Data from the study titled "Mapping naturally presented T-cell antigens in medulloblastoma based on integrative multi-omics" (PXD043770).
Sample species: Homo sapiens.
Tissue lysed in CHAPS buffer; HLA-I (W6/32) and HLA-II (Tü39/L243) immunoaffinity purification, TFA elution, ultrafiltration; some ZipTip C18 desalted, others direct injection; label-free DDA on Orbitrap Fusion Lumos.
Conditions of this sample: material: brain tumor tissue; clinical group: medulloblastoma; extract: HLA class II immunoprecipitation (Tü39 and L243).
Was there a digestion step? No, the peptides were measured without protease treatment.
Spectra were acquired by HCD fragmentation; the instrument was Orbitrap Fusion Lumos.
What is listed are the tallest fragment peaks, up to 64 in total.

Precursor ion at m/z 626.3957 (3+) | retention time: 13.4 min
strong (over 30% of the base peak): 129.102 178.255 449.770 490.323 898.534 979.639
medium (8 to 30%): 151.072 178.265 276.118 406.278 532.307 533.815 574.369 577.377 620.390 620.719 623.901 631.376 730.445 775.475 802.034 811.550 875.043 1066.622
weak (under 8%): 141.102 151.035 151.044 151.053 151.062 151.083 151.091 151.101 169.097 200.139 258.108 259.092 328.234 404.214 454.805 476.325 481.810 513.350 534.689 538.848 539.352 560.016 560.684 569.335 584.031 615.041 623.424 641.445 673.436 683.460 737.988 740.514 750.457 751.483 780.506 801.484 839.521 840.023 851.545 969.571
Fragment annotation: 276.118 y2; 404.214 y3; 532.307 y4; 631.376 y5; 730.445 y6; 801.484 y7; 898.534 y8; 449.770 y8++; 969.571 y9; 1066.622 y10; 533.815 y10++; 569.335 y11++; 775.475 y15++; 839.521 y16++; 560.016 y16+++; 875.043 y17++; 200.139 b2; 328.234 b3; 513.350 b5; 641.445 b6; 740.514 b7; 811.550 b8; 406.278 b8++; 454.805 b9++; 979.639 b10; 490.323 b10++; 538.848 b11++; 574.369 b12++; 623.901 b13++; 673.436 b14++; 258.108 y2-H2O; 259.092 y2-NH3; 481.810 b10-NH3++; 620.390 parent-H2O+++; 620.719 parent-NH3+++; 141.102 int. AP-CO; 169.097 int. AP; 623.424 int. PAVVKK; 840.023 y16++ M+1
Hits:
* KAKGKKVAPAPAVVKKQE (very high)
PTMs: none; Chemical formula: C85H153N25O22; Calculated monoisotopic mass: 1876.1622 Da; Share of listed intensity explained: 62%; Protein: Large ribosomal subunit protein eL8 (RPL7A, P62424); Location: 6-23; Taxon: Homo sapiens